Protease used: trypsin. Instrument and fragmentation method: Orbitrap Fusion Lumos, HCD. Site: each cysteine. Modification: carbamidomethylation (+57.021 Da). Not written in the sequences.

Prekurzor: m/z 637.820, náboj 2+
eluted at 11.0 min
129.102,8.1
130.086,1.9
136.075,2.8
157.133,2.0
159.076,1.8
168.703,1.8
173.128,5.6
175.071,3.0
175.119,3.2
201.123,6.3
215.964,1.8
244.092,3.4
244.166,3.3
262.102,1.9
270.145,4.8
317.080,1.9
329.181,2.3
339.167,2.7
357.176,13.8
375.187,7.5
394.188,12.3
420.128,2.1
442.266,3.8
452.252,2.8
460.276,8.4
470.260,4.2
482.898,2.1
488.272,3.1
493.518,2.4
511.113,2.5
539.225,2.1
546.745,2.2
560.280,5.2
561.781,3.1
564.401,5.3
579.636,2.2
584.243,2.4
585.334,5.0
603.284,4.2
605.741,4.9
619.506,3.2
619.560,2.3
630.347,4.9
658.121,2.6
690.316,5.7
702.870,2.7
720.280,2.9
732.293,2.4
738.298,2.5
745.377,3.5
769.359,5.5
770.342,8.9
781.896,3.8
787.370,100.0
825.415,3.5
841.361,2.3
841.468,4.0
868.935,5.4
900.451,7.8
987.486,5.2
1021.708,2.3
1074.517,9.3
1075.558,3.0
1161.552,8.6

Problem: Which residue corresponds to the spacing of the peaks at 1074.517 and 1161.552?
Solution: The distance between the peaks is 87.035, which fits the residue mass of serine (S), 87.032.

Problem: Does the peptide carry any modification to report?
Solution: Modifications to report: none.

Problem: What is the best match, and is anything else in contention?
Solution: ISSSLPSGNNNGK
ID confidence: secure
Alternative assignments: -

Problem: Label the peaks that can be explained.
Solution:
  129.102 y1-H2O
  130.086 y1-NH3
  173.128 a2
  175.071 internal-SS
  201.123 b2
  244.092 internal-SSS-H2O
  262.102 internal-SSS
  270.145 b3-H2O
  357.176 b4-H2O
  375.187 b4
  394.188 y8^2
  460.276 a5
  470.260 b5-H2O
  488.272 b5
  584.243 internal-PSGNNN
  603.284 y6
  690.316 y7
  769.359 y8-H2O
  770.342 y8-NH3
  787.370 y8
  825.415 b9-H2O
  900.451 y9
  987.486 y10
  1074.517 y11
  1161.552 y12

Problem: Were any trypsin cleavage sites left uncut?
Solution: Zero.

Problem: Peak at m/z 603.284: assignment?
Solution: m/z: 603.284 | Ion: y6 | Description: the last 6 residues (GNNNGK), charge 1+

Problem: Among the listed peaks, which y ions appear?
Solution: y6, y7, y8, y9, y10, y11 and y12.

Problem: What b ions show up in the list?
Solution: b2, b4 and b5.